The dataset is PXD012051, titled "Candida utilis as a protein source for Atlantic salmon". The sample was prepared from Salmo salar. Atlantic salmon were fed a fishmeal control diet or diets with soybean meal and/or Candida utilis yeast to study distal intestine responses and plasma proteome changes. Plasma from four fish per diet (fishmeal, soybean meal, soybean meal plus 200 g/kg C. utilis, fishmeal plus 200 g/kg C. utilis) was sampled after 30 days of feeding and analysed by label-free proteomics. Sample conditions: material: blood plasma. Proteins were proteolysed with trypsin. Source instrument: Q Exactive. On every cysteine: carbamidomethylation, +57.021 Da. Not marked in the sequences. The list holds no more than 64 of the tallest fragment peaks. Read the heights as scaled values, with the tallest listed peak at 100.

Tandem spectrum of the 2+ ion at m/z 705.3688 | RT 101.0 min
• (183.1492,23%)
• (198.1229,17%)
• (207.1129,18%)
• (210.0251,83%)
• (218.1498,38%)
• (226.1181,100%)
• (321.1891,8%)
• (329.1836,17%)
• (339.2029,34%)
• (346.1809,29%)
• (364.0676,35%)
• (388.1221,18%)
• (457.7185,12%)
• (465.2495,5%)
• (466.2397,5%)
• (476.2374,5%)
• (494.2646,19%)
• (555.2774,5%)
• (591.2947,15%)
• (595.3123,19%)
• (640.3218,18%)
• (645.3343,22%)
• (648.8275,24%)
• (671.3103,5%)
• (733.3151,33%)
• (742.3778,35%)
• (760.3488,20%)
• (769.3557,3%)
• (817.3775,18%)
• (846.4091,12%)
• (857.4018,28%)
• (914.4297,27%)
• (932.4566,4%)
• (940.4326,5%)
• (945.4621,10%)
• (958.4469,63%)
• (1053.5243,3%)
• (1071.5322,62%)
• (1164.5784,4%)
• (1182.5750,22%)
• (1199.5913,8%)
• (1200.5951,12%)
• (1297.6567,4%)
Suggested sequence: IPQLTDFTFEAK (confidence 0.99)
Elemental formula: C66H100N14O20; Precursor mass error: -0.6 ppm; Bond coverage: 9 of 11; Source protein: Complement C3 (LOC106569365, A0A1S3LZ12); Neutral mass: 1408.723 Da
Labelled peaks: 183.15 (a2) | 198.12 (internal PQ-CO) | 218.15 (y2) | 226.12 (internal PQ) | 321.19 (b3-H2O) | 329.18 (y3-H2O) | 339.20 (b3) | 494.26 (y4) | 555.28 (internal PQLTD) | 591.29 (y10-H2O^2) | 595.31 (y5) | 640.32 (y11-NH3^2) | 648.83 (y11^2) | 742.38 (y6) | 857.40 (y7) | 940.43 (y8-H2O) | 958.45 (y8) | 1053.52 (y9-H2O) | 1071.53 (y9) | 1182.58 (y10-NH3) | 1199.59 (y10)